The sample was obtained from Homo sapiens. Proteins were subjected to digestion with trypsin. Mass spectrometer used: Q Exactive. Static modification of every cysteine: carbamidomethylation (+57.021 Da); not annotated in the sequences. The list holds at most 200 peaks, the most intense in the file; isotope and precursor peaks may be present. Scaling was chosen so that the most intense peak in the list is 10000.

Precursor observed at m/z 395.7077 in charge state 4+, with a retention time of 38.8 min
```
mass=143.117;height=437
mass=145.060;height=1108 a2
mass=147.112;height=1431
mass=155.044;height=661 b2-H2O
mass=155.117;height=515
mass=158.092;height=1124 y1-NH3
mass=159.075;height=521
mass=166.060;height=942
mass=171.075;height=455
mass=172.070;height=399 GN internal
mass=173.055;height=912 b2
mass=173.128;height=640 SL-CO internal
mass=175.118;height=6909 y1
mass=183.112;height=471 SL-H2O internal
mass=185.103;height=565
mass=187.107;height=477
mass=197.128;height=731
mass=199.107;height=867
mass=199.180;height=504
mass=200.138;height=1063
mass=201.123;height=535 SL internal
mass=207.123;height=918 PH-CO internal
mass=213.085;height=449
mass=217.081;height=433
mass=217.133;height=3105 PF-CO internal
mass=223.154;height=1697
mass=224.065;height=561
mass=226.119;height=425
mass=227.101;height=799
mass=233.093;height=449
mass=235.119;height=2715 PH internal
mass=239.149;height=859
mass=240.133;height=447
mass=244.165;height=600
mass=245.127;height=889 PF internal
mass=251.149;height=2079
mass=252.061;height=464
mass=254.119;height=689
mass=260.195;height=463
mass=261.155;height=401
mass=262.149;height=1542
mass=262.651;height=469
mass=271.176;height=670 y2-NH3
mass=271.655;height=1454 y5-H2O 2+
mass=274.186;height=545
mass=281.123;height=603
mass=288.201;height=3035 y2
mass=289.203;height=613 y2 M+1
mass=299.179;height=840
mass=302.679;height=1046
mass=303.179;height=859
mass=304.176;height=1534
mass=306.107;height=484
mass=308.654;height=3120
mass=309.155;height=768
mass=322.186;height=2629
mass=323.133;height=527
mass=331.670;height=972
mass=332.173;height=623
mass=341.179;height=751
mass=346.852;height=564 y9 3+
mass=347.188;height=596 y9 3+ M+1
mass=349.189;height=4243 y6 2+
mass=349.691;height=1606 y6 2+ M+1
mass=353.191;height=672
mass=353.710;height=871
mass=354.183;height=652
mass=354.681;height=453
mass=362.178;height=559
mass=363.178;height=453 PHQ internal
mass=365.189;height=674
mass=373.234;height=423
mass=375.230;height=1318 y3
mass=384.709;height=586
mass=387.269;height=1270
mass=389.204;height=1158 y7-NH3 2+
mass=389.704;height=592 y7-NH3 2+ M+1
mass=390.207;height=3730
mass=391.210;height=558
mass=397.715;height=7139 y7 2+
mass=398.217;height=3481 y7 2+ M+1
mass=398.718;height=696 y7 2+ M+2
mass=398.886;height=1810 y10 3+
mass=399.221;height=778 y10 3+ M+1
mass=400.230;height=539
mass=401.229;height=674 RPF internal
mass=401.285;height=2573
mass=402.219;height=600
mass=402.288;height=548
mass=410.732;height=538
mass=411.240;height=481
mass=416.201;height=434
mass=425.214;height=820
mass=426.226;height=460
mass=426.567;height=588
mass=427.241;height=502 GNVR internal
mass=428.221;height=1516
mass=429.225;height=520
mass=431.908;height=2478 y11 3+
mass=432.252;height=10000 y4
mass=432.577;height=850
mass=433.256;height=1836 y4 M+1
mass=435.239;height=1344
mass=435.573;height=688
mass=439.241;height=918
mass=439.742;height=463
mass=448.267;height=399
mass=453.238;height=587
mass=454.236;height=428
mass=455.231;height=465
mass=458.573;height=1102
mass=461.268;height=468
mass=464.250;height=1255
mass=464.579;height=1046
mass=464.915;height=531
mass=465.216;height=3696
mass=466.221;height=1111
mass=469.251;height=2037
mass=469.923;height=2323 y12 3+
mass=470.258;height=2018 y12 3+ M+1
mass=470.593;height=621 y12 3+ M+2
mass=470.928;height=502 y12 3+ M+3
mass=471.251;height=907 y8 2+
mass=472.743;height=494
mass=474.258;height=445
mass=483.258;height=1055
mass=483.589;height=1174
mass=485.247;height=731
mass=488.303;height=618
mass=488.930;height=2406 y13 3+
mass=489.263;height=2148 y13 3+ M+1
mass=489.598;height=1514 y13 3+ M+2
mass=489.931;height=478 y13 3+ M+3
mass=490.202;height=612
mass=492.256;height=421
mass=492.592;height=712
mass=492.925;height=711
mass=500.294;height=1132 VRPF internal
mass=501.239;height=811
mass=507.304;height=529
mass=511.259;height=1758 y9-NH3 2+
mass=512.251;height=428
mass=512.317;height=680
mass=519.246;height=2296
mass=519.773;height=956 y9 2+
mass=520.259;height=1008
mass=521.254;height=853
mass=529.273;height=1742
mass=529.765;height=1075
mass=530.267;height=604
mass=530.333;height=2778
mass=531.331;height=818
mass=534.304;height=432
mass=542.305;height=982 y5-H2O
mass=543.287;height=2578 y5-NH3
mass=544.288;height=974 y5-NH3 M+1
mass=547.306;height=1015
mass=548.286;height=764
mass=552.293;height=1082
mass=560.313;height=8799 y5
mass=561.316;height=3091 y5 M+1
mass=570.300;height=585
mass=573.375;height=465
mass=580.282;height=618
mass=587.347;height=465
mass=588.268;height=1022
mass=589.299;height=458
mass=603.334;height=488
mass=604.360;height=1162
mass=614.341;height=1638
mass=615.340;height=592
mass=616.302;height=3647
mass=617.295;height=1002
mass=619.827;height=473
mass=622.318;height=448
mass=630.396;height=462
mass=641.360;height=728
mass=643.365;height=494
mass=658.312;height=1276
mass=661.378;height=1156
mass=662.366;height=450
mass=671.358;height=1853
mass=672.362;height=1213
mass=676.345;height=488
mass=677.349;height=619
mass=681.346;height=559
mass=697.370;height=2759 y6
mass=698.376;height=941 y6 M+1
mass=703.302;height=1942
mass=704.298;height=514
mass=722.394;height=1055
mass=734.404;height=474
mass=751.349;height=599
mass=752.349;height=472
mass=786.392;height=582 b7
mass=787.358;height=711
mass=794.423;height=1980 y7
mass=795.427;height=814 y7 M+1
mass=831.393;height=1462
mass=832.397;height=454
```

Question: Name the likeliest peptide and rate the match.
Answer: DGNVRPFPHQGSLR (99%)

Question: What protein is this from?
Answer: Microtubule cross-linking factor 1 (MTCL1, Q9Y4B5), residues 1291 to 1304.